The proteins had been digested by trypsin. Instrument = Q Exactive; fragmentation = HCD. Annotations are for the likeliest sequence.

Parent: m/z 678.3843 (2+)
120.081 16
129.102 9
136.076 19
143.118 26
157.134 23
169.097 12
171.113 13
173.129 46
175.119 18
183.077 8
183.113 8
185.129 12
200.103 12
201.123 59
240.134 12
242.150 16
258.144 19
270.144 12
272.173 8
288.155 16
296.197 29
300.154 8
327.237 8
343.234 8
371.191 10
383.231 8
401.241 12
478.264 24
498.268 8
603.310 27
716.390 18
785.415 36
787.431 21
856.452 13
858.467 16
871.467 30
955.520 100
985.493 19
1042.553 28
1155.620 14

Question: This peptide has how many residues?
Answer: The peptide has 13 residues.

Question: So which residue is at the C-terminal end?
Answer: R (arginine).

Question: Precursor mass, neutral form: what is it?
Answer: (m/z − 1.00728) × 2 = 1354.754 Da.

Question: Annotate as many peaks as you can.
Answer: [(157.134, "internal-AI-CO"), (169.097, "internal-PA"), (173.129, "a2"), (175.119, "y1"), (183.113, "b2-H2O"), (185.129, "internal-AI"), (201.123, "b2"), (240.134, "internal-PAA"), (270.144, "internal-SLS-H2O"), (288.155, "internal-SLS"), (296.197, "b3-H2O"), (300.154, "internal-AEV"), (383.231, "b4-H2O"), (401.241, "b4"), (478.264, "y9^2"), (603.310, "y5"), (716.390, "y6"), (787.431, "y7"), (858.467, "y8"), (955.520, "y9"), (1042.553, "y10")]

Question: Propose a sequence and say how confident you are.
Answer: ISLSPAAIAEVER
Match confidence: 90%
Lower-ranked matches: none found

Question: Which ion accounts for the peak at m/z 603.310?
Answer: For m/z 603.310, the assignment is y5: the last 5 residues (AEVER), charge 1+.

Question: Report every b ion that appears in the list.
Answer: b2 and b4.

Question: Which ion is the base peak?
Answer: You are looking at y9 at m/z 955.520, which corresponds to the last 9 residues (PAAIAEVER), charge 1+.

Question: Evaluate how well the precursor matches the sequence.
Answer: The calculated value is m/z 678.3801, and the resulting error is +6.2 ppm.